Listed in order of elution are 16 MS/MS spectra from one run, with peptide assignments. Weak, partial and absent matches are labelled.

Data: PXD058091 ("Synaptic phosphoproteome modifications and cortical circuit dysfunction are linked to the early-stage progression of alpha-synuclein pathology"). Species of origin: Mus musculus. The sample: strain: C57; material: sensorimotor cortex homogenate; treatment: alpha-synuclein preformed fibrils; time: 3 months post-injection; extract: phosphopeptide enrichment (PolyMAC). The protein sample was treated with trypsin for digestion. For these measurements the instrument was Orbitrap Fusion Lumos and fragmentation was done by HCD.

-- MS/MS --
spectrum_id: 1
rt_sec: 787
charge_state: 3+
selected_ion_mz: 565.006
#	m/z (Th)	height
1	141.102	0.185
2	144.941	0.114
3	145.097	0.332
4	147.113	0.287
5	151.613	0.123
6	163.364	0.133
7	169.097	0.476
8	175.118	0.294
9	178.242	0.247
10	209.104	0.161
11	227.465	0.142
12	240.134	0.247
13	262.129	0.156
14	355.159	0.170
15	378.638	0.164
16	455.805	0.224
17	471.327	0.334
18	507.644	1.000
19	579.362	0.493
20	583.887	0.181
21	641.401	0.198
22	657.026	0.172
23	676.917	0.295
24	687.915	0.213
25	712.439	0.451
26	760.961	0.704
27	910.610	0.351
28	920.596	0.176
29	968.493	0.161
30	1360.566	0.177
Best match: ATPAADGKAPLTKPVKK
ID confidence: almost certain, 99%
Runners-up: none found
Monoisotopic mass: 1691.9934 Da | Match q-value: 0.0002
Assignments:
- y15^3+, 507.644
- y15^2+, 760.961
- internal PA, 169.097
- y14^2+, 712.439
- y8, 910.610
- y4, 471.327
- a2, 145.097
- y13^2+, 676.917
- y1, 147.113
- internal PAA, 240.134
- y8^2+, 455.805
- y12^2+, 641.401
- internal PA-CO, 141.102
- y11^2+, 583.887
- internal PAAD, 355.159

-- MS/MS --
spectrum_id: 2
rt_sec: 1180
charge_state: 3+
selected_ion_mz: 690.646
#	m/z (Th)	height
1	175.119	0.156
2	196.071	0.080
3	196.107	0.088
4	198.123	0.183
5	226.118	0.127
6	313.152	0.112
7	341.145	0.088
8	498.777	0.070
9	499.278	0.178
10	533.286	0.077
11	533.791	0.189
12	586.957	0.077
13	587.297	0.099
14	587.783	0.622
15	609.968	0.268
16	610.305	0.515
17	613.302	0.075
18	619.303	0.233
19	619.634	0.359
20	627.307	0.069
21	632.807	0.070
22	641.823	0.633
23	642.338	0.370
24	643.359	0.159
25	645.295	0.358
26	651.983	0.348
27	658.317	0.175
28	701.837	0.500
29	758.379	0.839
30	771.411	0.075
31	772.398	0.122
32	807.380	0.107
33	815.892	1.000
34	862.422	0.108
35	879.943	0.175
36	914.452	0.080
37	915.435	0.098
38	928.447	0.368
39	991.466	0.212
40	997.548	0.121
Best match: GSS(ph)KDLLDNQSQEEQRR
ID confidence: more likely than not, 70%
Runners-up: GS(ph)SKDLLDNQSQEEQRR - less likely, 20%
The fragments leave the site open.
Assignments (top candidate):
- y13^2+, 815.892
- y12^2+, 758.379
- y9^2+, 587.783
- y11^2+, 701.837
- y10^2+, 645.295
- y14^2+, 879.943
- y1, 175.119
- y13-NH3^2+, 807.380
- y7-NH3, 915.435
- y7-H2O, 914.452

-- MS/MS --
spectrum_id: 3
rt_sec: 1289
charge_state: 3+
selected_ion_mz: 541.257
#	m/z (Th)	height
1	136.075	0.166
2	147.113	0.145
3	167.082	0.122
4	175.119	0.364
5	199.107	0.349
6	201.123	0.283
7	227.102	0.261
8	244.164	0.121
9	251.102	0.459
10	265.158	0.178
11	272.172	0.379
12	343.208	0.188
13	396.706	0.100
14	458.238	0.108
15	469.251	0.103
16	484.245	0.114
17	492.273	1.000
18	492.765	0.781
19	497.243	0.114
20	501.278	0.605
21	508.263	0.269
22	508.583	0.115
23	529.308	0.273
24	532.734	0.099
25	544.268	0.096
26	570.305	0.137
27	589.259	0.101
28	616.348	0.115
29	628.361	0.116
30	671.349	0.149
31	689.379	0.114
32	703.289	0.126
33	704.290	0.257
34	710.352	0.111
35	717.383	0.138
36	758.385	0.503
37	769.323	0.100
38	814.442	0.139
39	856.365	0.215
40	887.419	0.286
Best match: SGKSPSPS(ph)PTSPGSLR
ID confidence: about even, 60%
Runners-up: SGKSPS(ph)PSPTSPGSLR - less likely, 15%; SGKS(ph)PSPSPTSPGSLR - less likely, 10%
The fragments leave the site open.
Assignments (top candidate):
- y1, 175.119
- y5, 529.308
- y5^2+, 265.158
- y8, 814.442
- y7, 717.383
- y6, 616.348
- b8-H3PO4, 710.352
- b6, 544.268

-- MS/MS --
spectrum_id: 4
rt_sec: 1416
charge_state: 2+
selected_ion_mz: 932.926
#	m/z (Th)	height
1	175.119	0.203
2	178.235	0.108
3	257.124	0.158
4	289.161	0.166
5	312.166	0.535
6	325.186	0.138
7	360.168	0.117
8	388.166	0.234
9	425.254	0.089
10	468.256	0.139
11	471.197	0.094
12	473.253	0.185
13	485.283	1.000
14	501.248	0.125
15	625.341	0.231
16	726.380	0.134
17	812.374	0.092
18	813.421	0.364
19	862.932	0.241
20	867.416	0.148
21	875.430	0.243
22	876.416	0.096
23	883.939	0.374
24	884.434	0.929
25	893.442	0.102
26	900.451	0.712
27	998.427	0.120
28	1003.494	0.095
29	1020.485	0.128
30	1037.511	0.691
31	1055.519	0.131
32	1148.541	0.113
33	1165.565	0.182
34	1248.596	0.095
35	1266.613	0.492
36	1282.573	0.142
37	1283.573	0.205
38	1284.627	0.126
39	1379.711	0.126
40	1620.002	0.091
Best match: AGAGMITQHSSTAS(ph)PVNR
ID confidence: almost certain, 98%
Runners-up: none found
Monoisotopic mass: 1863.8299 Da
Assignments:
- y4, 485.283
- y9-H3PO4, 900.451
- y10-H3PO4, 1037.511
- y12-H3PO4, 1266.613
- parent-H3PO4^2+, 883.939
- y8-H3PO4, 813.421
- b5, 388.166
- y6-H3PO4, 625.341
- b14-H3PO4 isotope, 1283.573
- y1, 175.119
- a6, 473.253
- y11-H3PO4, 1165.565
- y2, 289.161
- b4, 257.124
- b9, 867.416
- b14-H3PO4, 1282.573
- y4-NH3, 468.256
- y13-H3PO4, 1379.711
- b6, 501.248
- y9, 998.427
- a5, 360.168

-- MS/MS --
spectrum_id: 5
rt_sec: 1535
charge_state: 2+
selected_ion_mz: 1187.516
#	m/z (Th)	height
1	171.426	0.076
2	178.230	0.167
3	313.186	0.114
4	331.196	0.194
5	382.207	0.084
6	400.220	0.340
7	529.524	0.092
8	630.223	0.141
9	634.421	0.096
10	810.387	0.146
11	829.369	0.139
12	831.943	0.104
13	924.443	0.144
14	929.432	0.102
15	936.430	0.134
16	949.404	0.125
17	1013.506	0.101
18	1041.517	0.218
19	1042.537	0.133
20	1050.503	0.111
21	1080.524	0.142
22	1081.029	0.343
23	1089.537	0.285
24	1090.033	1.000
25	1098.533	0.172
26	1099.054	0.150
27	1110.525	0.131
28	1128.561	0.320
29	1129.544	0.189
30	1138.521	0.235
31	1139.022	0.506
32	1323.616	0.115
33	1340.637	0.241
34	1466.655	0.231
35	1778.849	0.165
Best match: SPERTEEVLSPDGS(ph)PSKS(ph)PSK
ID confidence: more likely than not, 80%
Runners-up: none found
Assignments:
- parent-H3PO4^2+ isotope, 1139.022
- y4-H3PO4, 400.220
- b10, 1128.561
- b12, 1340.637
- parent-H3PO4^2+, 1138.521
- b14-H3PO4, 1466.655
- b9, 1041.517
- y3, 331.196
- b17-H3PO4, 1778.849
- y7, 810.387
- b7, 829.369
- y9-H3PO4, 936.430
- b10-H2O, 1110.525
- b12-NH3, 1323.616
- y3-H2O, 313.186

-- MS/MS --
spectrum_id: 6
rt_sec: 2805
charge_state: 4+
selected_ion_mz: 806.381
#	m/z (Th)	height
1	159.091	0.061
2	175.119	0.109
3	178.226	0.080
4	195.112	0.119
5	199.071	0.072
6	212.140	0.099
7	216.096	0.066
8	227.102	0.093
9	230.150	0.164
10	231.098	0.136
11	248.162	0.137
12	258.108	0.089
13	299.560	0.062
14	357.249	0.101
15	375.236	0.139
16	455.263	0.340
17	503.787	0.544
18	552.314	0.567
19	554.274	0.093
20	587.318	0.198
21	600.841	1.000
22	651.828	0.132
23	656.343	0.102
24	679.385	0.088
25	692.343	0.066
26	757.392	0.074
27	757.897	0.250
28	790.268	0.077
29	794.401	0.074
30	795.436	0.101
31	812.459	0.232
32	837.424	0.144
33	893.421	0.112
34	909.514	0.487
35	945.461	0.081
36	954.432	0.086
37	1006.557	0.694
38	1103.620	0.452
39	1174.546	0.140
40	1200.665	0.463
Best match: TKS(ph)KGS(ph)LEITESQSADAEPPPPPKPDLSR
ID confidence: less likely, 30%
Runners-up: T(ph)KS(ph)KGSLEITESQSADAEPPPPPKPDLSR - less likely, 15%; T(ph)KSKGS(ph)LEITESQSADAEPPPPPKPDLSR - less likely, 10%; TKSKGS(ph)LEIT(ph)ESQSADAEPPPPPKPDLSR - less likely, 10%
The fragments leave the site open.
Assignments (top candidate):
- y11^2+, 600.841
- y9, 1006.557
- y10^2+, 552.314
- y9^2+, 503.787
- y8, 909.514
- y11, 1200.665
- y10, 1103.620
- y8^2+, 455.263
- y7, 812.459
- y5, 587.318
- b2, 230.150
- y16^2+, 837.424
- y3, 375.236
- internal TE, 231.098
- internal PP, 195.112
- b8-H3PO4, 893.421
- y1, 175.119
- y7-NH3, 795.436
- b2-H2O, 212.140
- internal EP, 227.102
- b10-H3PO4^2+, 554.274
- internal ADA, 258.108
- internal SQ, 216.096

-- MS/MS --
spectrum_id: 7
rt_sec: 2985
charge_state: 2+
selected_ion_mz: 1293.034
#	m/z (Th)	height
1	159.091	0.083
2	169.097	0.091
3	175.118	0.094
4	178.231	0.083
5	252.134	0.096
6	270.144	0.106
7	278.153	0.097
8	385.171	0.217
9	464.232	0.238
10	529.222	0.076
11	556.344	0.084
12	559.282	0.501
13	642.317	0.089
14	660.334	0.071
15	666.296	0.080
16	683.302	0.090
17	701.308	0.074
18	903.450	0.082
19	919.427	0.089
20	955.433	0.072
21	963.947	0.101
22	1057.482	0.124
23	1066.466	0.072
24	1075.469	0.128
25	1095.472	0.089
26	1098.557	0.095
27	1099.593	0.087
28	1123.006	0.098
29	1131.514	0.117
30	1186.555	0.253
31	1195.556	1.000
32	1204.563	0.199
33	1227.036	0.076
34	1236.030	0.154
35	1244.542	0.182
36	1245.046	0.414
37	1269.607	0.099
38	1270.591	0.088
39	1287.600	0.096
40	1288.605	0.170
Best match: KIAELEEERS(ph)QGSTS(ph)NSDWMK
ID confidence: less likely, 15%
Runners-up: KIAELEEERS(ph)QGS(ph)TSNSDWMK - less likely, 10%; KIAELEEERSQGS(ph)TS(ph)NSDWMK - less likely, 10%; KIAELEEERS(ph)QGST(ph)SNSDWMK - less likely, 5%
The fragments leave the site open.
Assignments (top candidate):
- y3, 464.232
- y2, 278.153
- b9, 1098.557
- imm. W, 159.091
- y5, 666.296

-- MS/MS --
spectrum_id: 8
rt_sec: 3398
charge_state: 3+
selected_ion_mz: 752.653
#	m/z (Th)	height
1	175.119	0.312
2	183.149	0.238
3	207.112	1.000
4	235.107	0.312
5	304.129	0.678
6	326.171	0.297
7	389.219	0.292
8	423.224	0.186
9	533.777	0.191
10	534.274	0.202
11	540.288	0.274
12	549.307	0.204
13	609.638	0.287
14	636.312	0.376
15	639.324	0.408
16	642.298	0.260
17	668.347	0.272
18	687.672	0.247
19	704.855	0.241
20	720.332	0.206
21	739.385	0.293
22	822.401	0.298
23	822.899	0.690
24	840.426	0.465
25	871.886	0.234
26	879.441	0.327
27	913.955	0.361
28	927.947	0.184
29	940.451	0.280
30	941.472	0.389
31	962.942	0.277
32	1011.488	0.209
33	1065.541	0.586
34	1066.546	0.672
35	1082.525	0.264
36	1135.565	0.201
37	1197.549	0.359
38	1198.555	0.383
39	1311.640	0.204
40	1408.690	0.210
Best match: SFS(ph)LGDLSHS(ph)PQTAQHVER
ID confidence: highly likely, 90%
Runners-up: S(ph)FSLGDLSHS(ph)PQTAQHVER - less likely, 5%
The fragments leave the site open.
Monoisotopic mass: 2254.9409 Da
Assignments (top candidate):
- a2, 207.112
- b3-H3PO4, 304.129
- y9 isotope, 1066.546
- y9, 1065.541
- y7, 840.426
- y11-H3PO4^2+, 636.312
- y1, 175.119
- b2, 235.107
- y15-H3PO4^2+, 822.401
- y6, 739.385
- y4, 540.288
- y5, 668.347

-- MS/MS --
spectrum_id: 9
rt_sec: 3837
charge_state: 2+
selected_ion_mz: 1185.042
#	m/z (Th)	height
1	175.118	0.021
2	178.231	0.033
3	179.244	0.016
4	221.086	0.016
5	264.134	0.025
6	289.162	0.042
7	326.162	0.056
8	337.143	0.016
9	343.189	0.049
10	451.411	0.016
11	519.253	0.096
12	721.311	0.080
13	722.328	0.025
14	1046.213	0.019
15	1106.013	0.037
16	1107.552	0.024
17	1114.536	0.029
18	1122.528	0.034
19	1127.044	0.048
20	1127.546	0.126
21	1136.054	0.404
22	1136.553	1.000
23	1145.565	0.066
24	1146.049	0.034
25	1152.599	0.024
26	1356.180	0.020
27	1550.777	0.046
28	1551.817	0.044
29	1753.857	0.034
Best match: WRPSIGVQVETIS(ph)DSDTENR
ID confidence: about even, 45%
Runners-up: WRPSIGVQVET(ph)ISDSDTENR - less likely, 30%; WRPS(ph)IGVQVETISDSDTENR - less likely, 10%
The fragments leave the site open.
Assignments (top candidate):
- parent-H3PO4^2+ isotope, 1136.553
- parent-H3PO4^2+, 1136.054
- y4, 519.253
- y6, 721.311
- b2-NH3, 326.162
- b2, 343.189
- b14-H3PO4, 1550.777
- y2, 289.162
- b10, 1152.599
- y1, 175.118

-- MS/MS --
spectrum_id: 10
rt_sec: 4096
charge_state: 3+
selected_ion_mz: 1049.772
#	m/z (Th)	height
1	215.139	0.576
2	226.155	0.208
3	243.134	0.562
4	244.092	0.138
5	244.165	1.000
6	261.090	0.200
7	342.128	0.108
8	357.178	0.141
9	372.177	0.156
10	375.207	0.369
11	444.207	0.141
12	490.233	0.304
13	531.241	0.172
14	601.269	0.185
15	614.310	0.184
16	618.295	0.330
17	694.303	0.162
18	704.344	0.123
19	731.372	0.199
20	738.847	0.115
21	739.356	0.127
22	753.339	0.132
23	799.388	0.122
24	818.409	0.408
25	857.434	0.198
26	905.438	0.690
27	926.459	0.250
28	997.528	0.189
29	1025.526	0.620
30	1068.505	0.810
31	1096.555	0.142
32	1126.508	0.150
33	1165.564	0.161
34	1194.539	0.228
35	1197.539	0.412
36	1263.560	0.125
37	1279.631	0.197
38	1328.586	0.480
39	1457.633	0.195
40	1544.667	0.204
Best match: LEETEVRS(ph)VAS(ph)NQSEMEYSSLQDMPK
ID confidence: highly likely, 90%
Runners-up: LEET(ph)EVRSVAS(ph)NQSEMEYSSLQDMPK - less likely, 5%
The fragments leave the site open.
Monoisotopic mass: 3146.2862 Da | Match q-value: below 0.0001
Assignments (top candidate):
- y2, 244.165
- y9, 1068.505
- y8, 905.438
- b9-H3PO4, 1025.526
- a2, 215.139
- b2, 243.134
- y11, 1328.586
- y10, 1197.539
- y7, 818.409
- y3, 375.207
- y5, 618.295
- y4, 490.233
- b8-H3PO4, 926.459
- b10, 1194.539
- y2-H2O, 226.155
- y13, 1544.667
- internal EM, 261.090
- y6, 731.372
- b7, 857.434
- y12, 1457.633
- y5-NH3, 601.269
- b3, 372.177
- b10-H3PO4, 1096.555
- internal LQD, 357.178
- internal SLQD, 444.207
- internal QD, 244.092
- b13-H3PO4^2+, 753.339
- b11-H3PO4, 1263.560

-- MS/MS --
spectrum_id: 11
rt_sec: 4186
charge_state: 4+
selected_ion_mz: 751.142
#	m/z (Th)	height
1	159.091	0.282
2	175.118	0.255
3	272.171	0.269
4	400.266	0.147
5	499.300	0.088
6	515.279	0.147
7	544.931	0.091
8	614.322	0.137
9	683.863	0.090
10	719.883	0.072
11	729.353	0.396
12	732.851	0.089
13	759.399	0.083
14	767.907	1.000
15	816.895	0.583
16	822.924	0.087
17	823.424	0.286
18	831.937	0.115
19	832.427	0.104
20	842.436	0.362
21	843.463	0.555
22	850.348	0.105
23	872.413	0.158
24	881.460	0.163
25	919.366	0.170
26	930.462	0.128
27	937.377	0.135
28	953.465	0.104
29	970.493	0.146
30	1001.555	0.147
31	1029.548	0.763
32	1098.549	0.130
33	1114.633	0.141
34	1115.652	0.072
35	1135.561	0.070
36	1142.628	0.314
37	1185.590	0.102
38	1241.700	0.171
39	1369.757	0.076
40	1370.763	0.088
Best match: LIRPEYAWIVQPASGAVSDRPGAS(ph)PKR
ID confidence: about even, 55%
Runners-up: LIRPEYAWIVQPAS(ph)GAVSDRPGASPKR - less likely, 20%; LIRPEYAWIVQPASGAVS(ph)DRPGASPKR - less likely, 15%
The fragments leave the site open.
Assignments (top candidate):
- y16-H3PO4^2+, 767.907
- b8, 1029.548
- y16^2+, 816.895
- b7, 843.463
- b9, 1142.628
- imm. W, 159.091
- y1, 175.118
- b10, 1241.700
- y17-NH3^2+, 872.413
- a8, 1001.555
- y3, 400.266
- b8^2+, 515.279
- a9, 1114.633
- y18^2+, 930.462
- y17-H3PO4^2+, 831.937
- y16^3+, 544.931
- y14-H3PO4^2+, 683.863
- y14^2+, 732.851
- b11 isotope, 1370.763
- b11, 1369.757

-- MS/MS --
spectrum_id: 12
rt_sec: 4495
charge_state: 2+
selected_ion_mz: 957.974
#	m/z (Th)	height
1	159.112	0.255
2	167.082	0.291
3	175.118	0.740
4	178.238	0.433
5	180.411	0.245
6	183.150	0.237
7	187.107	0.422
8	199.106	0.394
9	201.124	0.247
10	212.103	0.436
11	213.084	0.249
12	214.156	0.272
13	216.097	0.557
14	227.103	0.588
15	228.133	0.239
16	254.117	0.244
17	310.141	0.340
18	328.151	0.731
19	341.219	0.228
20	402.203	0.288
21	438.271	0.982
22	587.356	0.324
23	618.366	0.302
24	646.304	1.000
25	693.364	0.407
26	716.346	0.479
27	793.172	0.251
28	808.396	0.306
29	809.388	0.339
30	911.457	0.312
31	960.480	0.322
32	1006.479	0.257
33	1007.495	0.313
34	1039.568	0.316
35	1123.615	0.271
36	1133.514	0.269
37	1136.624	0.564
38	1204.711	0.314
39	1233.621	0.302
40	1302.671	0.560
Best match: SVSQLPS(ph)PPLLPT(ph)PPPK
ID confidence: almost certain, 98%
Runners-up: none found
Monoisotopic mass: 1913.9305 Da | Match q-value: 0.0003
Assignments:
- y4, 438.271
- y10, 1136.624
- y6, 716.346
- b2, 187.107
- y9, 1039.568
- y6-H3PO4, 618.366
- b4, 402.203
- a2, 159.112
- y3, 341.219

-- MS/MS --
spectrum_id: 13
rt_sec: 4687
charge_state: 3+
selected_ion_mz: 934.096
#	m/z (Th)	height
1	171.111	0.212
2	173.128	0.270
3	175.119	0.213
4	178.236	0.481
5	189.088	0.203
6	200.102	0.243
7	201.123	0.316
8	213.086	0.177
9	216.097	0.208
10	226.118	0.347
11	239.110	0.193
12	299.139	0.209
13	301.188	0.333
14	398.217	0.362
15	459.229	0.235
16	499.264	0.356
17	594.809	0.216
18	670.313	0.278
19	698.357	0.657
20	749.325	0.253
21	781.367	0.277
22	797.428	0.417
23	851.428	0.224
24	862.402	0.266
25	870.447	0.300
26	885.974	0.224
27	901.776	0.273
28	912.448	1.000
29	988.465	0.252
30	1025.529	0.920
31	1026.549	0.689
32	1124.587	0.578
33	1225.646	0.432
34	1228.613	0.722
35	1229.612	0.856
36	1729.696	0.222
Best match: WRS(ph)LGS(ph)LSQGSANATVLDVAQTGGHK
ID confidence: less likely, 35%
Runners-up: WRS(ph)LGSLS(ph)QGSANATVLDVAQTGGHK - less likely, 10%; WRS(ph)LGSLSQGS(ph)ANATVLDVAQTGGHK - less likely, 10%; WRSLGS(ph)LS(ph)QGSANATVLDVAQTGGHK - less likely, 10%
The fragments leave the site open.
Assignments (top candidate):
- y9, 912.448
- y10, 1025.529
- y7, 698.357
- y11, 1124.587
- y12, 1225.646
- y8, 797.428
- y4, 398.217
- y5, 499.264
- b7-H3PO4, 862.402
- b6-H3PO4, 749.325
- internal GSA, 216.097

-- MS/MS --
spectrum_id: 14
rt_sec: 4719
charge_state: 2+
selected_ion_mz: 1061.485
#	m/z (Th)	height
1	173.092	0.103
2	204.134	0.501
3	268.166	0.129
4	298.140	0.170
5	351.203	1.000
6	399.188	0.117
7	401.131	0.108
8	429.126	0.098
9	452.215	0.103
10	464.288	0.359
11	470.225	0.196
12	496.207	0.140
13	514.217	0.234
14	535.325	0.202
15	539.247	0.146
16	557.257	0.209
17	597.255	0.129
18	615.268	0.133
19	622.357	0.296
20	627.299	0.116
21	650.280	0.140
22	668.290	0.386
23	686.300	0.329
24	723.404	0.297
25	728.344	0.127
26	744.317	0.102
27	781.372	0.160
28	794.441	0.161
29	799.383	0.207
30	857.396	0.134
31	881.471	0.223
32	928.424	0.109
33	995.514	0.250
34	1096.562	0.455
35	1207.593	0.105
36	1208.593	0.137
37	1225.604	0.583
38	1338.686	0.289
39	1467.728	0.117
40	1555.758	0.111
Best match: ATLS(ph)DSEIETNSATSAIFGK
ID confidence: highly likely, 85%
Runners-up: ATLSDS(ph)EIETNSATSAIFGK - less likely, 10%
The fragments leave the site open.
Monoisotopic mass: 2120.9515 Da | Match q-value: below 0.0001
Assignments (top candidate):
- y3, 351.203
- y12, 1225.604
- y2, 204.134
- y11, 1096.562
- y4, 464.288
- b7-H3PO4, 686.300
- y7, 723.404
- y6, 622.357
- y13, 1338.686
- y10, 995.514
- y9, 881.471
- b6-H3PO4, 557.257
- b8-H3PO4, 799.383
- y5, 535.325
- b5-H3PO4, 470.225
- y8, 794.441
- y12-H2O isotope, 1208.593
- b3-H2O, 268.166
- y14, 1467.728
- b9-H3PO4, 928.424
- y12-H2O, 1207.593
- b2, 173.092

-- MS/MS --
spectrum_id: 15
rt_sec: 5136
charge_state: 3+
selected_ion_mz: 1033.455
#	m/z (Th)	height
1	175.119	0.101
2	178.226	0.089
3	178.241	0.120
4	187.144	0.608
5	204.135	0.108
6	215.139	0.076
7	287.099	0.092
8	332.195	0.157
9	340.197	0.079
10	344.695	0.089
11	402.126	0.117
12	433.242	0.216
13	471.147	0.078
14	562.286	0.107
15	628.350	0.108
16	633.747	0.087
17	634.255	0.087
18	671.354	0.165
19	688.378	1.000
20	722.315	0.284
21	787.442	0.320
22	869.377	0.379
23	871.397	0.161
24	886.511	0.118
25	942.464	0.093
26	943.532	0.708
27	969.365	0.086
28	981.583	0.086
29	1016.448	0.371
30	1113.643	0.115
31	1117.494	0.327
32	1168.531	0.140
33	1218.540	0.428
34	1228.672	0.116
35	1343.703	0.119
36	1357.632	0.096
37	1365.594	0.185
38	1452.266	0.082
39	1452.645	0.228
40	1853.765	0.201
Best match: S(ph)QRISDSDIS(ph)DYEVDDGIGVVPPVGYR
ID confidence: less likely, 30%
Runners-up: SQRIS(ph)DSDIS(ph)DYEVDDGIGVVPPVGYR - less likely, 25%; SQRISDS(ph)DIS(ph)DYEVDDGIGVVPPVGYR - less likely, 15%; S(ph)QRISDSDISDY(ph)EVDDGIGVVPPVGYR - less likely, 5%
The fragments leave the site open.
Assignments (top candidate):
- y6, 688.378
- y9, 943.532
- y23-H3PO4^2+, 1218.540
- y7, 787.442
- y6-NH3, 671.354
- b8-H3PO4, 871.397
- y13, 1343.703
- y8, 886.511
- y12, 1228.672
- y11, 1113.643
- y1, 175.119
- y6^2+, 344.695
- b11-H3PO4^2+, 633.747
- b8, 969.365

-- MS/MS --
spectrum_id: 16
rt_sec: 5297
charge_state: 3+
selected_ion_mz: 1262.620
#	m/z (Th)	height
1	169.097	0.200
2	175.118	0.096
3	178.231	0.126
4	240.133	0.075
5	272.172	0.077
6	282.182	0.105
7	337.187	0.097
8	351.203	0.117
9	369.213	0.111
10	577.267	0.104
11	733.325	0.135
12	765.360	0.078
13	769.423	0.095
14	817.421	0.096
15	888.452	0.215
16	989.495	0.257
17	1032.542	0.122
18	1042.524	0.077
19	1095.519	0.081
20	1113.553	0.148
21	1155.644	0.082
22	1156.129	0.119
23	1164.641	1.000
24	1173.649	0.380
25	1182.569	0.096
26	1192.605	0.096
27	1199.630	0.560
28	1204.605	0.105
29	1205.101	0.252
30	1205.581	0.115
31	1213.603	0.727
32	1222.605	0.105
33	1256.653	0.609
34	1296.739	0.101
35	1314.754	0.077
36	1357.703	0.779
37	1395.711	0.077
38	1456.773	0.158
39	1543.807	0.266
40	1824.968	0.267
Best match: TTAGTYSS(ph)PPPASYSTLQAPALSVTGPITANSEQIAR
ID confidence: less likely, 35%
Runners-up: TTAGTYSSPPPASY(ph)STLQAPALSVTGPITANSEQIAR - less likely, 10%; TTAGTYS(ph)SPPPASYSTLQAPALSVTGPITANSEQIAR - less likely, 10%; TTAGT(ph)YSSPPPASYSTLQAPALSVTGPITANSEQIAR - less likely, 5%
The fragments leave the site open.
Assignments (top candidate):
- y13, 1357.703
- y12, 1256.653
- y11, 1199.630
- y18, 1824.968
- y15, 1543.807
- y9, 989.495
- y8, 888.452
- internal PA, 169.097
- y14, 1456.773
- internal PALS, 369.213
- internal PAL, 282.182
- b6-H2O, 577.267
- y7, 817.421
- y1, 175.118
- internal APA, 240.133